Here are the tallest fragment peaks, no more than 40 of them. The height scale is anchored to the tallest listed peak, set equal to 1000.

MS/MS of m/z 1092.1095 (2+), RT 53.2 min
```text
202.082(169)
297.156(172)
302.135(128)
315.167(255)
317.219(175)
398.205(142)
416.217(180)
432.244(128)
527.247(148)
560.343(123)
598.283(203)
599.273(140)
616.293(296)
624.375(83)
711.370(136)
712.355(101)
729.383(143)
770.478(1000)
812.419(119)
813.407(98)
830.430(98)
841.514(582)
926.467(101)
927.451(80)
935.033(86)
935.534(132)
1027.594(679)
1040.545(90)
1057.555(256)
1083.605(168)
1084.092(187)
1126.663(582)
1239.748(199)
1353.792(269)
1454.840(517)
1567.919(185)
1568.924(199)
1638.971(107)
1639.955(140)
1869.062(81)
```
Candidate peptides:
* NSITEALTNIVWAPLKDGLK (confident)
Mods: none
Calculated monoisotopic mass: 2182.1998 Da
Precursor mass error: +2.1 ppm
Matched intensity: 95%
Taxon: Cellulophaga lytica
Precursor neutral mass: 2182.204 Da
Order not shown by the fragments: N1-S2, P14-L15, G18-K20
Identified fragments:
```text
202.082(169) (b2)
297.156(172) (b3-18)
302.135(128) (TEA internal)
315.167(255) (b3)
317.219(175) (y3)
398.205(142) (b4-18)
416.217(180) (b4)
432.244(128) (y4)
527.247(148) (b5-18)
560.343(123) (y5)
598.283(203) (b6-18)
599.273(140) (b6-17)
616.293(296) (b6)
624.375(83) (PLKDGL internal)
711.370(136) (b7-18)
712.355(101) (b7-17)
729.383(143) (b7)
770.478(1000) (y7)
812.419(119) (b8-18)
813.407(98) (b8-17)
830.430(98) (b8)
841.514(582) (y8)
926.467(101) (b9-18)
927.451(80) (b9-17)
935.033(86) (y17(2+))
935.534(132) (y17(2+)+i)
1027.594(679) (y9)
1040.545(90) (unassigned)
1057.555(256) (b10)
1083.605(168) (precursor-17(2+))
1084.092(187) (unassigned)
1126.663(582) (y10)
1239.748(199) (y11)
1353.792(269) (y12)
1454.840(517) (y13)
1567.919(185) (y14)
1568.924(199) (y14+i)
1638.971(107) (y15)
1639.955(140) (unassigned)
1869.062(81) (y17)
```

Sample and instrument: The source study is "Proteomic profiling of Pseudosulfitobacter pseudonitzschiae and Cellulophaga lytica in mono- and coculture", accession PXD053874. The study covers Cellulophaga lytica and Pseudosulfitobacter pseudonitzschiae. Experimental condition: material: cells from agar colonies; medium: RMAR agar (1.2% agar). Digest: trypsin. Spectra were recorded on Orbitrap Exploris 480 using HCD fragmentation.